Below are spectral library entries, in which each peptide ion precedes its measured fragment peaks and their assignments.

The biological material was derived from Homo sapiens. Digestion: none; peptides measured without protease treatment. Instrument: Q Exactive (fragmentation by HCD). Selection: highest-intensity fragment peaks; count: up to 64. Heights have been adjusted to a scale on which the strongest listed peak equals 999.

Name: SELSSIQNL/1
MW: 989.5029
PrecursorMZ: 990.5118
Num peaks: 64
70.066 98
72.082 90
73.066 316
75.045 123
84.081 70
86.097 314 L/I immonium
101.071 53 Q immonium
110.072 54
113.060 74
120.081 75
122.082 73
129.055 67
129.091 77
129.103 105
131.070 173
132.102 90 y1
136.076 56
147.102 999
149.081 126
197.129 54
201.124 69
203.128 100
217.082 117 b2
221.139 57
242.150 126
243.109 59
243.135 98
246.145 70 y2
261.127 66
270.144 73 int LSS-H2O
288.156 57 int LSS
300.156 54
312.155 65
329.184 60 int SIQ
330.166 145 b3
336.161 56
356.192 207 y3-H2O
357.176 186
374.203 232 y3
399.183 110 b4-H2O
417.199 115 b4
449.242 71
450.195 58
468.210 220
486.219 265 b5-H2O
504.232 83 b5
511.298 56
512.275 77
554.285 57
566.424 65
571.308 70
581.293 140
585.313 62
589.320 80 a6
599.304 277 b6-H2O
617.314 98 b6
645.370 129
655.333 71
727.362 64 b7-H2O
745.373 58 b7
859.408 54 b8
860.398 65
972.506 70 precursor-H2O
973.490 53 precursor-NH3
Confidence: confident

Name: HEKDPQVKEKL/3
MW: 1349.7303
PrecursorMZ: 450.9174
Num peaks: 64
102.055 191 E immonium
104.071 194
110.072 548 H immonium
115.087 74
116.071 83
120.081 64
122.081 244
129.102 999
132.102 320 y1
133.086 153
134.081 86
136.076 92
159.077 76
161.092 65
173.092 71
177.112 81
187.071 86
226.119 167
240.134 259
249.098 70 b2-H2O
258.145 98
260.196 92 y2
267.109 273 b2
355.713 113
359.661 71 b6-NH3++
363.693 71
364.720 84
372.205 129
377.692 65
395.201 71 b3
403.751 74
407.218 161
412.749 110 y7-NH3++
413.217 80
413.560 72
419.710 83
421.261 890 y7++
428.229 64
429.209 69
433.225 102
433.715 133
437.231 72
442.229 224
442.721 378
444.253 105
444.916 93 precursor-H2O+++
445.246 187 precursor-NH3+++
492.218 264 b4-H2O
500.773 61
510.231 507 b4
517.336 129 y4
546.278 89 b9++
610.328 113 b10++
616.404 161 y5
619.330 275
621.263 69
626.319 84
644.321 98
671.348 76
728.429 77
739.374 182
755.344 76
773.365 140
774.390 87
Confidence: confident

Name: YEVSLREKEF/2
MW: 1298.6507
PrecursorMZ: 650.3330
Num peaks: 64
101.071 40
102.055 81 E immonium
104.071 54
110.072 182
120.081 177 F immonium
122.081 149
129.102 244
131.071 69
132.102 132
133.086 185
136.076 771 Y immonium
147.101 179
166.086 116 y1
177.112 50
187.072 45
201.124 58 int SL
202.086 42
215.139 53
219.134 59
229.119 56 int EV
233.149 56
240.134 43
243.133 46
265.118 740 a2
277.118 276 y2-H2O
293.113 999 b2
295.128 41 y2
306.118 40
324.129 53
392.183 91 b3
404.265 168
421.742 66
479.776 44
497.296 535
504.280 287 y8++
511.303 83
512.192 45
553.796 54
555.324 45
558.787 117 b9-H2O++
567.794 474 b9++
576.798 83
614.365 54
631.306 57
632.320 65
641.327 103 precursor-H2O++
670.458 108
685.381 44
708.369 82 y5
713.436 96
743.392 67
744.380 49
748.394 49 b6
781.411 64
786.429 40
821.458 104 y6
842.477 122
877.440 53 b7
908.484 617 y7
989.547 59 y8-H2O
1005.538 276 b8
1007.553 772 y8
1134.569 51 b9
1136.598 136 y9
Confidence: confident